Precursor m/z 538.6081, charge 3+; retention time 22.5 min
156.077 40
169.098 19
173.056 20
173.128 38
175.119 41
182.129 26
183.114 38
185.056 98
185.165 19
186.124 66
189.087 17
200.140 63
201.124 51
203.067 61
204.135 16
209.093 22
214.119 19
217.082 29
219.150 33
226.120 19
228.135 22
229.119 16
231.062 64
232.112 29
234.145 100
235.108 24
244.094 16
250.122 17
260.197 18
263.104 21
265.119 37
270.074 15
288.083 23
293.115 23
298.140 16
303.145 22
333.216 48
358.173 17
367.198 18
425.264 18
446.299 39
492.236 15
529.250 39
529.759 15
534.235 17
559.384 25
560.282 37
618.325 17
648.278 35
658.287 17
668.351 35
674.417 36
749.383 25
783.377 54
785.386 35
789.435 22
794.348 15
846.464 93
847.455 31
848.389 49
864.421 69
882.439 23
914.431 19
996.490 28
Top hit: NKDFLNVDNEHIR
Estimated confidence: 0.99
Mods: none
Elemental formula: C69H108N22O23
Theoretical neutral mass: 1612.7958 Da
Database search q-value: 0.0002
Measured neutral mass: 1612.802 Da
Residues whose order the peaks leave open: N1-D3, F4-L5, N9-E10, H11-I12
Labelled peaks: 783.377: y6, 175.119: y1, 668.351: y5, 996.490: y8, 882.439: y7, 226.120: b2-17, 425.264: y3, 358.173: b3, 618.325: b5

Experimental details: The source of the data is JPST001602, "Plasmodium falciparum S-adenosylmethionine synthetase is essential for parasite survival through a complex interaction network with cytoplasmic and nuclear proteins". Conditions of this sample: organism: Plasmodium falciparum; strain: NF54; extract: streptavidin pull-down of biotinylated proteins; method: nanoLC-MS/MS Orbitrap Exploris 480 DDA positive mode. Proteolysis: trypsin. The fragments were produced by HCD.